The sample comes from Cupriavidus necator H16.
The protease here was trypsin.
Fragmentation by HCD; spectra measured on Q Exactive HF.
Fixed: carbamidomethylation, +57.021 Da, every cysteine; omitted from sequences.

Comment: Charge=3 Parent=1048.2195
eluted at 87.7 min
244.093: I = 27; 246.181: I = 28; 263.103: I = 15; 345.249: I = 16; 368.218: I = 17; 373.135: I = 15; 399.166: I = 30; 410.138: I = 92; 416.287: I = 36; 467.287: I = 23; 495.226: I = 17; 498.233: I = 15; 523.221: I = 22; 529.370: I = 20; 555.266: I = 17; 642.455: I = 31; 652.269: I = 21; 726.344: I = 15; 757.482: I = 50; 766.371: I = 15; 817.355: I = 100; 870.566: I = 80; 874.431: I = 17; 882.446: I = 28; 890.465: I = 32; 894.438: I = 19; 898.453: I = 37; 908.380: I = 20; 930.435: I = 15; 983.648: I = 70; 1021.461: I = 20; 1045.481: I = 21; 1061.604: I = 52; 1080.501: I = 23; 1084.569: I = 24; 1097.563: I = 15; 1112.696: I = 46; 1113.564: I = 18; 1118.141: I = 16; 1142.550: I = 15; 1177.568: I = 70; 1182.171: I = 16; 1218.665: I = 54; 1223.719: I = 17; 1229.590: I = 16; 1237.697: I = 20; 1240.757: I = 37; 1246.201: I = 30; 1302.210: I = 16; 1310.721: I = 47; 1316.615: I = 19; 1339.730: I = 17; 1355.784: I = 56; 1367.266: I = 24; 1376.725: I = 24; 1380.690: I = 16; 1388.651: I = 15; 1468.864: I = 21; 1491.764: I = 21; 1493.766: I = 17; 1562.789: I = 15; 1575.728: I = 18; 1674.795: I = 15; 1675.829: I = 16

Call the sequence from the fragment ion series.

The precursor at m/z 1048.2195 with charge 3+ has a neutral mass of 3141.637 Da.

The y ladder begins at 19.018 (water plus a proton) and is read from the C-terminus:
y2 246.181: +227.163 = tentatively K + V, order unknown
y3 345.249: +99.068 = V
y4 416.287: +71.038 = A
y5 529.370: +113.083 = L/I
y6 642.455: +113.085 = L/I
y7 757.482: +115.027 = D
y8 870.566: +113.084 = L/I
y9 983.648: +113.082 = L/I
y10 1112.696: +129.048 = E
y11 1240.757: +128.061 = Q
y12 1355.784: +115.027 = D
y13 1468.864: +113.080 = L/I
Remaining mass between the last y ion and MH+: 1673.78 = a gap, not read here

b series, reading in from the N-terminus, initial value a proton (1.007):
b2 263.103: +262.096 = tentatively D + F, or M + M, order unknown
b3 410.138: +147.035 = M(+15.99)
b4 523.221: +113.083 = L/I
b5 652.269: +129.048 = E
b7 908.380: +256.111 = a gap consistent with Q + Q
b8 1021.461: +113.081 = L/I
b9 1177.568: +156.107 = R
b ion 1575.728: +398.160 = a gap, not read here
b ion 1674.795: +99.067 = V

That gives [gap 262.096]M[Oxidation]LE[gap 256.111]LR[gap 398.160]VLDQELLDLLAV[gap 227.163]; these steps do not settle the rest. Leu and Ile weigh the same, so both are written L.

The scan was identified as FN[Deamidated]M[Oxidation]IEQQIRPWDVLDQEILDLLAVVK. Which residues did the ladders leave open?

- FN[Deamidated]: calculated 262.095, observed 262.096
- QQ: calculated 256.117, observed 256.111
- PWD: calculated 398.159, observed 398.160
- VK: calculated 227.163, observed 227.163
Whole peptide: calculated 3141.642 Da, measured 3141.637.

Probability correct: 0.98
Fragment assignments: y2 (246.181); y3 (345.249); y4 (416.287); y5 (529.370); y6 (642.455); y7 (757.482); y8 (870.566); y9 (983.648); y10 (1112.696); y11 (1240.757); y12 (1355.784); y13 (1468.864); y18 2+ (1061.604); y19 2+ (1118.141); y20 2+ (1182.171); y21 2+ (1246.201); y22 2+ (1310.721); y23 2+ (1367.266); b2 (263.103); b3 (410.138); b4 (523.221); b5 (652.269); b7 (908.380); b8 (1021.461); b9 (1177.568); b12 (1575.728); b13 (1674.795); b14 2+ (894.438); b17 2+ (1080.501); y11-NH3 (1223.719); y21-NH3 2+ (1237.697); y22-NH3 2+ (1302.210); b9-CH4SO (1113.564); a4 (495.226); internal DQ (244.093); internal DQE (373.135); internal PWD (399.166); internal PWDV (498.233); internal RPWD (555.266); internal PWDVLD (726.344)